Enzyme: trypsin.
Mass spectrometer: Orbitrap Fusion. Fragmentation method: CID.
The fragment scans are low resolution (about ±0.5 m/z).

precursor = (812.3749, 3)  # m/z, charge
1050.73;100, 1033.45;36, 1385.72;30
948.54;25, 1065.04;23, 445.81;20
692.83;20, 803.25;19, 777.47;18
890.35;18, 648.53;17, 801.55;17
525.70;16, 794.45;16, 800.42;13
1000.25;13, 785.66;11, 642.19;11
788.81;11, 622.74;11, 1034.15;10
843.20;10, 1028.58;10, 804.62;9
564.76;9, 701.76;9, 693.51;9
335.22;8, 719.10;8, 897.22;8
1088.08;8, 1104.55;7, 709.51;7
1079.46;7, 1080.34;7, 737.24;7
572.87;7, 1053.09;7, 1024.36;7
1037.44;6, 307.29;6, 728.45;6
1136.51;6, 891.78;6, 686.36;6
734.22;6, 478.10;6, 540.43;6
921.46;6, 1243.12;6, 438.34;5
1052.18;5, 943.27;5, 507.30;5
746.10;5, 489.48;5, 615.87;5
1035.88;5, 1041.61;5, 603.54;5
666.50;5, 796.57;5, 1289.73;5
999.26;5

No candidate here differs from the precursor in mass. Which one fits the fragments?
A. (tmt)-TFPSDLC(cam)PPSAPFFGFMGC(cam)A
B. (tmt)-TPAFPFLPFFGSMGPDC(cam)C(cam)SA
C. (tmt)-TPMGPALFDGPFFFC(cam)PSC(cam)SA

Answer: A
Matched ions (b and y): 11 for A, 4 for B and 2 for C.

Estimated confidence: very high
Peak annotations:
307.29 → y3
438.34 → y4
445.81 → b6++
642.19 → y6
666.50 → b10++
692.83 → b11-H2O++
701.76 → b11++
777.47 → b5
890.35 → b6
1033.45 → y9
1050.73 → b7
1065.04 → b17++
1104.55 → y10
1385.72 → y13